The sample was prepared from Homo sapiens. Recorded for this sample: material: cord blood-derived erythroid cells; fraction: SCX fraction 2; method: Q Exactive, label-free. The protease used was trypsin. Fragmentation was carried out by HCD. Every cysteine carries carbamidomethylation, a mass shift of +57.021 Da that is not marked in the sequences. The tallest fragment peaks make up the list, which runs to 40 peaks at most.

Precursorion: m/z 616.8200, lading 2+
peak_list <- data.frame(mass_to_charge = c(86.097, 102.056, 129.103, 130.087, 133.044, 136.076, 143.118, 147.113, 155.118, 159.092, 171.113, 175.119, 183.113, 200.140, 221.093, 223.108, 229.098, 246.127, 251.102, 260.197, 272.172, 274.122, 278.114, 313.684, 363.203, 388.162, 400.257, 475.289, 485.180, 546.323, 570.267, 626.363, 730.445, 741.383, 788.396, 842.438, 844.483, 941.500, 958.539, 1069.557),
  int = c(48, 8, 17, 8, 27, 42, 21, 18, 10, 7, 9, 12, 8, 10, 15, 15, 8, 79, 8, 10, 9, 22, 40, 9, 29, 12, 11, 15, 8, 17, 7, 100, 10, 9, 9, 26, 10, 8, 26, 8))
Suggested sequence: CLNNLAASQLK via the M+1 peak, very likely
Explained intensity: 44%; Protein's organism: Homo sapiens; Residues whose order the peaks leave open: C1-L2, L5-A6, S8-Q9
Assignments:
immonium L/I	86.097
y1-H2O	129.103
y1-NH3	130.087
a1	133.044
y1	147.113
a2	246.127
y2	260.197
b2	274.122
b3	388.162
y4	475.289
b4-NH3	485.180
y5	546.323
y7	730.445
y8	844.483
y9-NH3	941.500
y9	958.539